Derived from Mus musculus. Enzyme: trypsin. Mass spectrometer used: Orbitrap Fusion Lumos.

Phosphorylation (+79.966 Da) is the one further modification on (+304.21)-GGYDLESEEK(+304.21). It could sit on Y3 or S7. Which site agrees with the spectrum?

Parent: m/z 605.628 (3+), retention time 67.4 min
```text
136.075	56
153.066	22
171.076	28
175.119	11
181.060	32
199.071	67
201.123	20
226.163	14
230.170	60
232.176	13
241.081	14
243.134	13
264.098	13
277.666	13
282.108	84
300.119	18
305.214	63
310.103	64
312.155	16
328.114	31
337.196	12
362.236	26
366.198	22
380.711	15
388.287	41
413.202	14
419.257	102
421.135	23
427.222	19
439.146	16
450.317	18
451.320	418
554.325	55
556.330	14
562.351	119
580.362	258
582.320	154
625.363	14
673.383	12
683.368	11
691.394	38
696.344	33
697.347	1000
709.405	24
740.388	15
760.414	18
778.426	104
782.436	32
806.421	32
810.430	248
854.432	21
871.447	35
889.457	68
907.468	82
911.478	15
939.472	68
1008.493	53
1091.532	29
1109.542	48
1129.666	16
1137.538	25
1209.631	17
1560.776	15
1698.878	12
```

The signal assigned to b3 at 582.320, b4 at 697.347 and b5 at 810.430 is compatible with S7 and not with Y3. S7 bears the modification, and the peptide is (+304.21)-GGYDLES(+79.97)EEK(+304.21).

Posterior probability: 99%
What each peak is: {"136.08": "imm Y", "226.16": "y1++", "243.13": "int(LE)", "305.21": "tag ion", "362.24": "b1", "419.26": "b2", "451.32": "y1", "554.33": "a3", "562.35": "y2-H2O", "580.36": "y2", "582.32": "b3", "691.39": "y3-H2O", "697.35": "b4", "709.41": "y3", "778.43": "y4-H3PO4", "782.44": "a5", "810.43": "b5", "907.47": "y5-H3PO4", "911.48": "a6", "939.47": "b6", "1008.49": "b7-H3PO4", "1137.54": "b8-H3PO4"}